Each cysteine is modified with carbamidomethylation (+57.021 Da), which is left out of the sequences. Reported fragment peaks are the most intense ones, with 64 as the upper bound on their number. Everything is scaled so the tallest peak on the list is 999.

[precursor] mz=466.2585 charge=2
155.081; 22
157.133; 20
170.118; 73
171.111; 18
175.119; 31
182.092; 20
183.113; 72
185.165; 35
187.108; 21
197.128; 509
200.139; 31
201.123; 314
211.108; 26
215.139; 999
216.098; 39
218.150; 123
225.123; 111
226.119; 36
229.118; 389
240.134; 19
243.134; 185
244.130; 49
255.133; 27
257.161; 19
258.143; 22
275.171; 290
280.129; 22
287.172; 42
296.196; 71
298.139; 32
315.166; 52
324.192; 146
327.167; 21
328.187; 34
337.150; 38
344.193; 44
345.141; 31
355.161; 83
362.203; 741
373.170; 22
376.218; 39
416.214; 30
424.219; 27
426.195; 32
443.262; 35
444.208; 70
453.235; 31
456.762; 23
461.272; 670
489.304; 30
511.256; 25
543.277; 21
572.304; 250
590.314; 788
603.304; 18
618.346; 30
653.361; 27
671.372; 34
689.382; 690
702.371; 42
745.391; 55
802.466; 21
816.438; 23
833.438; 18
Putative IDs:
  EIVEVSGAK (high, 99%)
Elemental formula: C40H70N10O15 | Precursor error: +0.3 ppm | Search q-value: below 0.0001 | Taxon: Ruegeria pomeroyi | Measured neutral mass: 930.502 Da
Explained peaks:
187.108 internal VS
200.139 y2-H2O
201.123 y2-NH3
211.108 internal VE-H2O
215.139 a2
216.098 internal SGA
218.150 y2
225.123 b2-H2O
226.119 internal VSG-H2O
229.118 internal VE
243.134 b2
244.130 internal VSG
257.161 y3-H2O
258.143 y3-NH3
275.171 y3
315.166 internal VSGA
324.192 b3-H2O
328.187 internal VEV
344.193 y4-H2O
362.203 y4
373.170 internal EVSG
443.262 y5-H2O
453.235 b4-H2O
461.272 y5
572.304 y6-H2O
590.314 y6
671.372 y7-H2O
689.382 y7
802.466 y8

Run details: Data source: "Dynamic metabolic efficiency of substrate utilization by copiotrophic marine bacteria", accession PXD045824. Species listed for the study: Alteromonas macleodii and Ruegeria pomeroyi DSS-3. Conditions of this sample: strain: DSS-3; material: cells; medium: glucose + acetate. Digestion enzyme: trypsin. The peptides were measured on Orbitrap Fusion.